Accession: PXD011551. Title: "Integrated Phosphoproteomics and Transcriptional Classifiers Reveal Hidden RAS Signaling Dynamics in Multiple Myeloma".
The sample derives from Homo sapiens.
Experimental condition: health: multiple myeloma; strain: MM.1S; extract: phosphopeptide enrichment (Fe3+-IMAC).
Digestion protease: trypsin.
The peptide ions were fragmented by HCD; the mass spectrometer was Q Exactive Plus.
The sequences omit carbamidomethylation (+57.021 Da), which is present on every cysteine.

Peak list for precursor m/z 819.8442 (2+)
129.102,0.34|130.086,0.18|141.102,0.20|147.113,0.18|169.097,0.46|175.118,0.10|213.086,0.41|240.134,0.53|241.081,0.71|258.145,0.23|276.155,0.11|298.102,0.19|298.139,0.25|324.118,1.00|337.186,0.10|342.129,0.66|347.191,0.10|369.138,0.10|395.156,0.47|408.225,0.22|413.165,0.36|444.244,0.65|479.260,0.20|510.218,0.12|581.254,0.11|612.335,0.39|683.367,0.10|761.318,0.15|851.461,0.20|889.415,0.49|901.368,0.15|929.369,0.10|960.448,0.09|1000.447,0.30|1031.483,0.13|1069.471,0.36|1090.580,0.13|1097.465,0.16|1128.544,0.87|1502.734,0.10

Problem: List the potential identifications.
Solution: {"S[+79.9663]ET[+79.9663]APAAPAAPAPAEK": "99%"}

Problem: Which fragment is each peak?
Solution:
y4	444.244
int APA	240.134
y6	612.335
y1-H2O	129.102
int PAE	298.139
y2-H2O	258.145
int PAAPA	408.225
y9	851.461
int PAAPAA	479.260
y1	147.113
y1-NH3	130.086
b12-H3PO4	1097.465
y12	1090.580
y2	276.155
b10-H3PO4	929.369
y7	683.367
int PAAP	337.186
y3	347.191

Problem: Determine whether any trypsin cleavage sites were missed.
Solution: Zero.

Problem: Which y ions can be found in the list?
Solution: y1, y2, y3, y4, y6, y7, y9 and y12.

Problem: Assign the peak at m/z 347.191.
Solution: m/z 347.191 is y3: the last 3 residues (AEK), charge 1+.

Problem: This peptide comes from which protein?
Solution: Histone H1.4 (H1-4, P10412), residues 2 to 17.